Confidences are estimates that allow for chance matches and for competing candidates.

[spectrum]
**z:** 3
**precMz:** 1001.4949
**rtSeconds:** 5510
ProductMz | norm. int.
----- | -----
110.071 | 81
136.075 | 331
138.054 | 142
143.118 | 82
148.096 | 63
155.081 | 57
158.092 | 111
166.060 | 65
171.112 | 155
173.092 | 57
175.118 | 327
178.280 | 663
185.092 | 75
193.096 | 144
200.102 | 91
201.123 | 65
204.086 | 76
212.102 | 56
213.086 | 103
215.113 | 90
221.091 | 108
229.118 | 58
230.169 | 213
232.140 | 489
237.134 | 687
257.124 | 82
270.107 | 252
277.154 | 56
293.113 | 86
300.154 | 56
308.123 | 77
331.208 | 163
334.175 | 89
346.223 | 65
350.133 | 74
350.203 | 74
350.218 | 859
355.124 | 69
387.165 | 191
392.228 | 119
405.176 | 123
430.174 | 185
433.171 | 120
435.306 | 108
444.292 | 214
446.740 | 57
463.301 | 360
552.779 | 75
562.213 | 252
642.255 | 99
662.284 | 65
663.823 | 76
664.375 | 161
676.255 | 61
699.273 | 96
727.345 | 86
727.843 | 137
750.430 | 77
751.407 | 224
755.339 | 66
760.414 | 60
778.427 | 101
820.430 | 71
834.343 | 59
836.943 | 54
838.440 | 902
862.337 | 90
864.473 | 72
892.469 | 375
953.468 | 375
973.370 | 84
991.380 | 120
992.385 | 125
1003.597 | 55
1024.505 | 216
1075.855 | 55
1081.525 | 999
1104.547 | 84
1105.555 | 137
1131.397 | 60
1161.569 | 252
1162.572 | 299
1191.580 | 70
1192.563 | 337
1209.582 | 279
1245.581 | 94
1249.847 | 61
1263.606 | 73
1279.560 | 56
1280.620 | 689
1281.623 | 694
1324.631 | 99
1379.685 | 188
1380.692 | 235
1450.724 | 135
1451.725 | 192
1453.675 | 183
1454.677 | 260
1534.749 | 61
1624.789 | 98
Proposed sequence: VHILPSMNPDGYEVAVAQGADSSGYLVGR [0.99]
Modifications: none
Elemental formula: C131H204N36O43S
Calculated monoisotopic mass: 3001.4604 Da
Mass error: +0.8 ppm
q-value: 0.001
Observed mass: 3001.463 Da
Order not shown by the fragments: V1-H2, P5-M7, P9-D10, G24-Y25
Peak assignments: 110.071 immonium H | 136.075 immonium Y | 143.118 int. VA-CO | 158.092 y1-NH3 | 171.112 int. VA | 175.118 y1 | 185.092 int. PS | 193.096 int. GY-CO | 200.102 int. AQ | 201.123 int. EV-CO | 212.102 int. NP | 213.086 int. PD | 215.113 y2-NH3 | 221.091 int. GY | 229.118 int. EV | 232.140 y2 | 237.134 b2 | 257.124 int. AQG | 270.107 int. PDG | 277.154 int. YL | 293.113 int. YE | 300.154 int. EVA | 308.123 int. SGY | 331.208 y3 | 334.175 int. GYL | 350.133 int. GYE | 350.218 b3 | 430.174 int. PSMN | 433.171 int. PDGY | 435.306 a4 | 444.292 y4 | 446.740 b8(2+) | 463.301 b4 | 552.779 b10(2+) | 562.213 int. PDGYE | 642.255 int. PSMNPD | 664.375 y6 | 727.345 b13(2+) | 727.843 b13(2+)+i | 750.430 a7 | 751.407 y7 | 760.414 b7-H2O | 778.427 b7 | 820.430 y8-H2O | 838.440 y8 | 864.473 a8 | 892.469 b8 | 953.468 y9 | 1024.505 y10 | 1081.525 y11 | 1104.547 b10 | 1161.569 b11 | 1162.572 b11+i | 1191.580 y12-H2O | 1192.563 y12-NH3 | 1209.582 y12 | 1280.620 y13 | 1281.623 y13+i | 1324.631 b12 | 1379.685 y14 | 1380.692 y14+i | 1450.724 y15 | 1451.725 y15+i | 1453.675 b13 | 1454.677 b13+i

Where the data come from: The study's record names Canis lupus familiaris and Angiostrongylus vasorum. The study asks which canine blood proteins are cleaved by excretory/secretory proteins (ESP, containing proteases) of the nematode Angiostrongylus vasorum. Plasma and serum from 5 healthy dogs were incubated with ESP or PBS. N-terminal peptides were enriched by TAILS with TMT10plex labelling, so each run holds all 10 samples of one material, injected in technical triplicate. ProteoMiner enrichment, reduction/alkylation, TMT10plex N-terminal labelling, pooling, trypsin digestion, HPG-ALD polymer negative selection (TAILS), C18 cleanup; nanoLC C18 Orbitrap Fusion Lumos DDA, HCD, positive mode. Sample details: material: serum; health: healthy; tmt channels: Angiostrongylus vasorum ESP-treated and PBS control, 5 dogs each; extract: post-polymer N-terminal peptides (TAILS). The enzyme used for digestion was trypsin. For these measurements the instrument was Orbitrap Fusion Lumos and fragmentation was done by HCD.